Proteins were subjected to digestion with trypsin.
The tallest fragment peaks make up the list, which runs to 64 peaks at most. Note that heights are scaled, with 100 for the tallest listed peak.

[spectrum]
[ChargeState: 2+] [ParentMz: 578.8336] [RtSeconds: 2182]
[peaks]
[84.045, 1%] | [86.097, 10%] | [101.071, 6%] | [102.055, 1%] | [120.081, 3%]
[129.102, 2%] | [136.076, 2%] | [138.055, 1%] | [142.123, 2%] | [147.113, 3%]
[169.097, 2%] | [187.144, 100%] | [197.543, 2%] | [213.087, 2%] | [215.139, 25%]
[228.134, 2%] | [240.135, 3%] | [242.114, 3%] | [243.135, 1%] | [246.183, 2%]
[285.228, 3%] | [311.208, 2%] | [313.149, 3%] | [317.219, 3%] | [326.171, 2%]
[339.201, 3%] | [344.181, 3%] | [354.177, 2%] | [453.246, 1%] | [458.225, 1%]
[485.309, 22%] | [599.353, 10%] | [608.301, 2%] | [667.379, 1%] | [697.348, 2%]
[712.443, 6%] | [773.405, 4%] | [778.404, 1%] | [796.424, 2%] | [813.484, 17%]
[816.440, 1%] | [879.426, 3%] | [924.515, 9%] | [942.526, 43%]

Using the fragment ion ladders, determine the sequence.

The 2+ precursor ion, m/z 578.8336, has neutral mass 1155.653 Da.

Stepping through the y ions from the C-terminus, beginning from water plus a proton (19.018):
y1 147.113: +128.095 = K
y2 246.183: +99.070 = V
y3 317.219: +71.036 = A
y5 485.309: +168.090 = a gap consistent with A + P
y6 599.353: +114.044 = N
y7 712.443: +113.090 = L/I
y8 813.484: +101.041 = T
y9 942.526: +129.042 = E
Difference between MH+ and the last y ion: 214.13 = a gap consistent with L/I + T

b ions in order from the N-terminus, measured from a proton (1.007):
b2 215.139: +214.132 = a gap consistent with L/I + T
b3 344.181: +129.042 = E

Result: <214.132>ETLN<168.090>AVK, incomplete where a mass is shown. L is written for L/I.

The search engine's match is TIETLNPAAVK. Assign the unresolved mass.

Gap 214.132 -> TI (214.132)
Gap 168.090 -> PA (168.090)
Calculated mass 1155.650 Da; observed 1155.653 Da.

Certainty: 0.99
Fragment ions: 147.113 (y_1), 246.183 (y_2), 317.219 (y_3), 485.309 (y_5), 599.353 (y_6), 712.443 (y_7), 813.484 (y_8), 942.526 (y_9), 215.139 (b_2), 344.181 (b_3), 129.102 (y_1-H2O), 924.515 (y_9-H2O), 326.171 (b_3-H2O), 187.144 (a_2), 169.097 (int. PA), 228.134 (int. LN), 240.135 (int. PAA), 243.135 (int. IE), 339.201 (int. PAAV), 354.177 (int. NPAA), 458.225 (int. ETLN), 84.045 (imm E-H2O), 86.097 (imm L/I), 102.055 (imm E)